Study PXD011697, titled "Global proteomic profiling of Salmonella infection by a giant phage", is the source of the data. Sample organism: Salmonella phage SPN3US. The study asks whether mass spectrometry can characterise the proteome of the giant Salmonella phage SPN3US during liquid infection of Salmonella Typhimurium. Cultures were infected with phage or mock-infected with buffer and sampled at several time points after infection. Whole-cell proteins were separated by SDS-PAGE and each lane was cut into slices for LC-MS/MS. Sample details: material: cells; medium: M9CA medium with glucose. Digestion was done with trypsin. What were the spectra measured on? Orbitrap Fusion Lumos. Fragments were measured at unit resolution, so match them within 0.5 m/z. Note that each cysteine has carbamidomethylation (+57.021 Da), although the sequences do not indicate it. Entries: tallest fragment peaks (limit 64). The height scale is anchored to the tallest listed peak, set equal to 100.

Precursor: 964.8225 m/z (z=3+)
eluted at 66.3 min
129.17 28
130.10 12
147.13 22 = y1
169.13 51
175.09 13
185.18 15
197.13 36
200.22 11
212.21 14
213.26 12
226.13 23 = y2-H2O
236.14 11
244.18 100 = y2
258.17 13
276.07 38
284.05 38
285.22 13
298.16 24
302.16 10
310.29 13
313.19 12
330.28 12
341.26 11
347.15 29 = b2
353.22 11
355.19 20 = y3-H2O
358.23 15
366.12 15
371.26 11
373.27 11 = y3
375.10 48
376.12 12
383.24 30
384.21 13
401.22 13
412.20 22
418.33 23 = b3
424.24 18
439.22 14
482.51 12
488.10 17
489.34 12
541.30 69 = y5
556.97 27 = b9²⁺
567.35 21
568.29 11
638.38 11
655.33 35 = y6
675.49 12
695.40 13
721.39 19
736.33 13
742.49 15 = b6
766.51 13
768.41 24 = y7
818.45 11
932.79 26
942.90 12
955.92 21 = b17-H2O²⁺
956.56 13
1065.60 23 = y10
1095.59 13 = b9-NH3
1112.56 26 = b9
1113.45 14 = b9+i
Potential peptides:
1. W[Dioxidation]QAKPVLEQPVADGEM[Oxidation]TPVINPAEPK	0.40